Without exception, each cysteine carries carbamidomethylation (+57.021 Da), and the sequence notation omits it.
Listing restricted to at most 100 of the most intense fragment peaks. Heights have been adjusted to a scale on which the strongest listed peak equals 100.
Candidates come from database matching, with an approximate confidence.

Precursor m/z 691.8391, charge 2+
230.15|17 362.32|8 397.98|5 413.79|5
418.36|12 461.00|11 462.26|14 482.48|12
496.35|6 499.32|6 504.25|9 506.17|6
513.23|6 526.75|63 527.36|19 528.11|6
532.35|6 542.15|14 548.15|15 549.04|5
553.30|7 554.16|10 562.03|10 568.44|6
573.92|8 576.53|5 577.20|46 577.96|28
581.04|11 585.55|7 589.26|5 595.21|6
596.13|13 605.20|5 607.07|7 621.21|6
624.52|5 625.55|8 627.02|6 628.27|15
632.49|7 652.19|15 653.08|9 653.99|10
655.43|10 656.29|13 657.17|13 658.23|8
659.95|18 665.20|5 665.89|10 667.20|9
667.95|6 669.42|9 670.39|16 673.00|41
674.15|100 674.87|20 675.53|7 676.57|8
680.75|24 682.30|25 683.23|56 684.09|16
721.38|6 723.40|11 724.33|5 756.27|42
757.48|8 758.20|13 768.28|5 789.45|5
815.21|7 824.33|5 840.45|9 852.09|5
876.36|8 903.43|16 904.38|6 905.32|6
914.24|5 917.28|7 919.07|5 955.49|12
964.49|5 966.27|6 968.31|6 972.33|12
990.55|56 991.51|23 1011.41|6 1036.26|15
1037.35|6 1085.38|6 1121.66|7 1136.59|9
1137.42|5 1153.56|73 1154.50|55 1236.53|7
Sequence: TQYSFSHNASLK
Reliability: confident, 99%
Mods: none
Precursor error: +0.7 ppm
Share of listed intensity explained: 34%
Protein's organism: Ceratopteris richardii
Precursor neutral mass: 1381.664 Da
Residues the ladder does not order: T1-Q2, S10-L11
Fragment matches: 418.36: y4, 532.35: y5, 669.42: y6, 756.27: y7, 903.43: y8, 990.55: y9, 1153.56: y10, 577.20: y10++, 230.15: b2, 1036.26: b9, 1236.53: b11, 1136.59: y10-NH3, 462.26: b4-H2O, 683.23: prec-H2O++, 904.38: y8 iso1, 991.51: y9 iso1, 1037.35: b9 iso1, 1137.42: y10-NH3 iso1, 1154.50: y10 iso1

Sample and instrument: Organism(s): Ceratopteris richardii. Digestion protease: trypsin. Measured on Orbitrap Fusion. The fragment scans are low resolution (about ±0.5 m/z).